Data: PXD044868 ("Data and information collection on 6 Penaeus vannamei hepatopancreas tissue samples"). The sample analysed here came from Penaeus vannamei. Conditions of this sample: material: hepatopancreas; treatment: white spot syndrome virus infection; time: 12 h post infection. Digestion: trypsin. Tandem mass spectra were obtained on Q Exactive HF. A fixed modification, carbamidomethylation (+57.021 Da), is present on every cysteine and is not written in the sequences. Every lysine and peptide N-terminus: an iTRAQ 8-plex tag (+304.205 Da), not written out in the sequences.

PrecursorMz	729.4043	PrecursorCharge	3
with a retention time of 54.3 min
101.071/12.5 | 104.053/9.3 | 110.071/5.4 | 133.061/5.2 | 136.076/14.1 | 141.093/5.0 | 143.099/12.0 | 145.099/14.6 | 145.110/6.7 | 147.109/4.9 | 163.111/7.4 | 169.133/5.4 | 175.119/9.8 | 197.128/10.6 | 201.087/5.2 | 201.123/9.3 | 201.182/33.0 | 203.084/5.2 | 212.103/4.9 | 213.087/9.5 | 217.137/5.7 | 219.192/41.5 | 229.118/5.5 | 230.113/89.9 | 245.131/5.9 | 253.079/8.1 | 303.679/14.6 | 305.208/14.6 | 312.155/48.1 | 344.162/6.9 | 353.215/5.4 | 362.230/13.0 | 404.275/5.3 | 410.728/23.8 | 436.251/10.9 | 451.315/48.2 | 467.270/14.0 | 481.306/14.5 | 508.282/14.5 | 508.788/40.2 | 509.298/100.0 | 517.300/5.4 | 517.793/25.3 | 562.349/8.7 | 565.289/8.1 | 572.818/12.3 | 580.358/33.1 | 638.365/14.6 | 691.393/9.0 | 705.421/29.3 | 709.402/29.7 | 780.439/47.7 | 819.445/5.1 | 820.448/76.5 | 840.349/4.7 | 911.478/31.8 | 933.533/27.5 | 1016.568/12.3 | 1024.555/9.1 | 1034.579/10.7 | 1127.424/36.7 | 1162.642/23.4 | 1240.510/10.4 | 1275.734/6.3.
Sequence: GFPVDLTQLMAEEK, probability 99%
Theoretical neutral mass: 2185.1914 Da
Mass error: -0.2 ppm
Intensity explained: 62%
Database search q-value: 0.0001
Species: Penaeus vannamei
Observed mass: 2185.191 Da
Cleavage: one end was not made by the enzyme
Order not shown by the fragments: P3-V4
Labelled peaks:
451.315  y1
580.358  y2
709.402  y3
780.439  y4
911.478  y5
1024.555  y6
362.230  b1
509.298  b2
705.421  b4
820.448  b5
933.533  b6
1034.579  b7
1162.642  b8
1275.734  b9
562.349  y2-H2O
691.393  y3-H2O
1016.568  b7-H2O
481.306  a2
169.133  int PV-CO
197.128  int PV
201.087  int AE
201.123  int DL-CO
203.084  int MA
212.103  int TQ-H2O
217.137  int LM-CO
229.118  int DL
230.113  int TQ
245.131  int LM
312.155  int PVD
101.071  immonium Q
104.053  immonium M